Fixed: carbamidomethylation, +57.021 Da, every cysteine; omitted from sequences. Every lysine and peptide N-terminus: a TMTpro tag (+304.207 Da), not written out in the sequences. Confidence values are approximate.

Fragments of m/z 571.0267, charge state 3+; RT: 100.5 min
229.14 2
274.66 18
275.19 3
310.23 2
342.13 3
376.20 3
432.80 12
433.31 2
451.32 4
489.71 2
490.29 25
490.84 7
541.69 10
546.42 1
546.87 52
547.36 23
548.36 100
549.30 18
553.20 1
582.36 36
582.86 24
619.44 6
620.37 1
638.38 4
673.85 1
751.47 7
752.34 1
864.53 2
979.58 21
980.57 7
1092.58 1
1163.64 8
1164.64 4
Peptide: LGYLLDLAPK [99%]
Modified residues: only the fixed ones
Elemental formula: C69[13C]14H137N13[15N]4O20
Theoretical neutral mass: 1710.0577 Da
Mass error: +0.3 ppm
Intensity explained: 80%
Bond coverage: 7 of 9
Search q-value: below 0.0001
Source protein: DNA-directed RNA polymerase subunit beta' (rpoC, A0ABY3WDV2)
Protein positions: 114-123
Peaks accounted for:
mz,ion
274.66,y2 2+
376.20,b4 2+
432.80,b5 2+
451.32,y1
490.29,b6 2+
546.87,b7 2+
548.36,y2
549.30,y2 iso1
582.36,b8 2+
619.44,y3
638.38,b3
751.47,b4
752.34,b4 iso1
864.53,b5
979.58,b6
980.57,b6 iso1
1092.58,b7
1163.64,b8
1164.64,b8 iso1

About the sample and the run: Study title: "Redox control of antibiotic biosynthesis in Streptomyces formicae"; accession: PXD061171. The sample comes from Streptomyces formicae. The sample: material: whole-cell biomass; medium: SFM agar; time: 5 days growth. Cleaved with trypsin. The instrument was Orbitrap Eclipse, and the fragmentation method was CID. Fragment tolerance: 0.5 m/z.